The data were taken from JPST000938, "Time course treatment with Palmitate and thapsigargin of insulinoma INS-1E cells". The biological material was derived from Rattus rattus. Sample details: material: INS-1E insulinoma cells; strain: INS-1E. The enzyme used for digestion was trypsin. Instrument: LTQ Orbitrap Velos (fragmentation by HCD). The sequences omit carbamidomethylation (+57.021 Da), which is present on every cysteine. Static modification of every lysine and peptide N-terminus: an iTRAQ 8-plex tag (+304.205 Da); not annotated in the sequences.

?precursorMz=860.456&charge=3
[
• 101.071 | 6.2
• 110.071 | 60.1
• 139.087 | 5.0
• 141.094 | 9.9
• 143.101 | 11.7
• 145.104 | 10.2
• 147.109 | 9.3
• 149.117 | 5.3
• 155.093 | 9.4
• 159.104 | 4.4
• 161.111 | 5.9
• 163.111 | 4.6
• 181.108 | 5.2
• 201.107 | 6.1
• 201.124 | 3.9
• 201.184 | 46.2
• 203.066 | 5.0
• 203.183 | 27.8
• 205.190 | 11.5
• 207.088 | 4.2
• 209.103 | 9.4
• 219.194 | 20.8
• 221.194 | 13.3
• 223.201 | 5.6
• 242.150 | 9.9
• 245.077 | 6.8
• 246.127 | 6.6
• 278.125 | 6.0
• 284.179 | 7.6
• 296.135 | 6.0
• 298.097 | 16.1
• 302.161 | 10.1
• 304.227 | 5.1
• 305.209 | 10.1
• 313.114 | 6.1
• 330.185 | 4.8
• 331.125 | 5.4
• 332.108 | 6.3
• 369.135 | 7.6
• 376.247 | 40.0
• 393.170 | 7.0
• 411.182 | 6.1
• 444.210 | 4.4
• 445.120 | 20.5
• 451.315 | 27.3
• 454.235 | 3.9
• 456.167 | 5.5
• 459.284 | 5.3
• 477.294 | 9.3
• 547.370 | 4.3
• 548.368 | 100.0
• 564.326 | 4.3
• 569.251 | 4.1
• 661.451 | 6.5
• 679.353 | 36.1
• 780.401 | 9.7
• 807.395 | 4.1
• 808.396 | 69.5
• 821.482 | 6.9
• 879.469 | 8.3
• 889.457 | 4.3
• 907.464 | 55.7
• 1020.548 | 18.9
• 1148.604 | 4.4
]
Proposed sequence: ATSDEVLQSDLSAHCIPK - 99%
Modified residues: only the fixed ones | Formula: C96[13C]14H183N29[15N]2O37S | Calculated monoisotopic mass: 2578.3522 Da | Share of listed intensity explained: 67% | Cleavages seen: 12 of 17 | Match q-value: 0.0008 | From protein: Protein phosphatase 1E (Ppm1e, Q80Z30) | Protein positions: 165-182 | Stretches of unproven order: S9-H14
Explained peaks: 548.368 y2, 808.396 b5, 110.071 imm(H), 907.464 b6, 376.247 b1, 679.353 b4, 451.315 y1, 1020.548 b7, 298.097 int. HC, 305.209 tag ion, 242.150 int. LQ, 780.401 y11^2, 209.103 int. AH, 477.294 b2, 879.469 a6, 369.135 int. AHC, 821.482 y4, 245.077 int. DE, 661.451 y3, 332.108 int. SDE, 101.071 imm(Q), 411.182 int. HCI, 313.114 int. QSD-H2O, 296.135 int. SAH, 278.125 int. SAH-H2O, 456.167 int. SAHC, 331.125 int. QSD, 459.284 b2-H2O, 181.108 int. AH-CO, 203.066 int. SD, 1148.604 b8, 444.210 int. LQSD, 564.326 b3, 889.457 b6-H2O, 201.124 int. LS